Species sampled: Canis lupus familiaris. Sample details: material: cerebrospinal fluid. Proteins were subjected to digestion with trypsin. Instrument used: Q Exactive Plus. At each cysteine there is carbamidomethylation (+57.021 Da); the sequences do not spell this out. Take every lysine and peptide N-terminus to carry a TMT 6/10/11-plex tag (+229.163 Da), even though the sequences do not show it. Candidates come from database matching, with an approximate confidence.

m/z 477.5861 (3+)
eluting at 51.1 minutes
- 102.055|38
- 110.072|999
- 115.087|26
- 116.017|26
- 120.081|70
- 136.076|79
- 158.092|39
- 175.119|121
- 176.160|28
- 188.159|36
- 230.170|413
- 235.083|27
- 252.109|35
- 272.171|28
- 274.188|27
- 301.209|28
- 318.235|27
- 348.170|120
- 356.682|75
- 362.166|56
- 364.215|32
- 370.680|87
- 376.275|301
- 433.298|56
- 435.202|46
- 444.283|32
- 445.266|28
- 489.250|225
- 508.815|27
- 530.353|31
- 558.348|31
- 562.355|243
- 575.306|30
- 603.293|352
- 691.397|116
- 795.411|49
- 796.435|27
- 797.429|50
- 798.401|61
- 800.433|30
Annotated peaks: 102.06 imm(E), 110.07 imm(H), 230.17 tag ion, 252.11 internal NH, 362.17 b5-NH3^2+, 370.68 b5^2+, 376.28 y1, 435.20 b6^2+, 489.25 b3, 562.36 y2, 603.29 b4, 691.40 y3
Interpretation: GSDNHEWK [very strong]
Mods: only the fixed ones
Chemical formula: C57[13C]8H97N15[15N]2O19
Calculated mass: 1429.7356 Da
Precursor error: +0.6 ppm
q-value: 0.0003